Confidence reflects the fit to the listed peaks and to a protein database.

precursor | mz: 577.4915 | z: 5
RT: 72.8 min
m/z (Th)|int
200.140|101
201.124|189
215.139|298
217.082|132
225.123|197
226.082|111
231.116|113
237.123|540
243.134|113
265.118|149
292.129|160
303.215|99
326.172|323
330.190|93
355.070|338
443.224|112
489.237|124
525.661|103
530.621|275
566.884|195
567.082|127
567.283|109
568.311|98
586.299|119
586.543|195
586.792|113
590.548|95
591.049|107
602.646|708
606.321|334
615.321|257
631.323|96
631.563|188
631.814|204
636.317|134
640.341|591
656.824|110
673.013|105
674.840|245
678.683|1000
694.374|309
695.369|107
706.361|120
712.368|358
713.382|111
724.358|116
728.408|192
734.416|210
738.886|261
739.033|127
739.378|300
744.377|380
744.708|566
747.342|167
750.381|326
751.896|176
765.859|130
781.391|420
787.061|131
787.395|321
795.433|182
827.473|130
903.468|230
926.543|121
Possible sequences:
- ELTYQNTDLSEIKEEEQVKSTDRK, 99%
Chemical formula: C121H199N33O48
Calculated monoisotopic mass: 2882.4145 Da
Mass error: +2.3 ppm
Species: Homo sapiens
Order not shown by the fragments: E1-L2, T3-Q5, S10-E11, E14-V18, S20-D22, R23-K24
Assigned peaks:
201.124: internal-LS
215.139: a2
217.082: internal-TD
225.123: b2-H2O
237.123: internal-TY-CO
243.134: b2
265.118: internal-TY
292.129: internal-YQ
303.215: y2
326.172: b3-H2O
489.237: b4-H2O
530.621: y13^3+
602.646: y15^3+
606.321: y5
640.341: y16^3+
674.840: y11^2+
678.683: y17^3+
712.368: y18^3+
734.416: y6
738.886: y12^2+
750.381: y19^3+
795.433: y13^2+
903.468: y15^2+

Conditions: The sample comes from Homo sapiens. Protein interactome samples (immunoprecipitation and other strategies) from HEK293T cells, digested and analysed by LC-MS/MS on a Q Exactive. Recorded for this sample: strain: HEK293T; material: cells. enzyme=trypsin. Precursors were fragmented using HCD.